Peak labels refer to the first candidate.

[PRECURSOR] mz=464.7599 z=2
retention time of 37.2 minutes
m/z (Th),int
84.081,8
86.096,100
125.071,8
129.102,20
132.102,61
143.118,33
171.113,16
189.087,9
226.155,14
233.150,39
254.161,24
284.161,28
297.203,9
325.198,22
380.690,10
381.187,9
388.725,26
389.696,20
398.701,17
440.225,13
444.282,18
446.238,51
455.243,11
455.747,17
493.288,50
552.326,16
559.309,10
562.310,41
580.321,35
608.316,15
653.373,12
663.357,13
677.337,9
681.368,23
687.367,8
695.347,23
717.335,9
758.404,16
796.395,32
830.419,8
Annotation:
  132.10 y1 +L
  444.28 y4 +PKS
  559.31 y5 +D
  687.37 y6 +Q
  758.40 y7 +A
  171.11 b2 +GL
  143.12 a2
  84.08 imm K-NH3
  86.10 imm L/I
Assignment: GLAQDPKSL [0.99]
PTMs: none; Molecular formula: C40H69N11O14; Error: +2.9 ppm; Bonds covered: 5 of 8; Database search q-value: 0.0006; From protein: Tetratricopeptide repeat protein 28 (TTC28, Q96AY4); Protein positions: 152-160; Organism: Homo sapiens; Order not shown by the fragments: G1-L2, P6-S8

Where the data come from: Species of origin: Homo sapiens. Prep note: protease digestion skipped. Data were collected with HCD fragmentation on Orbitrap Fusion.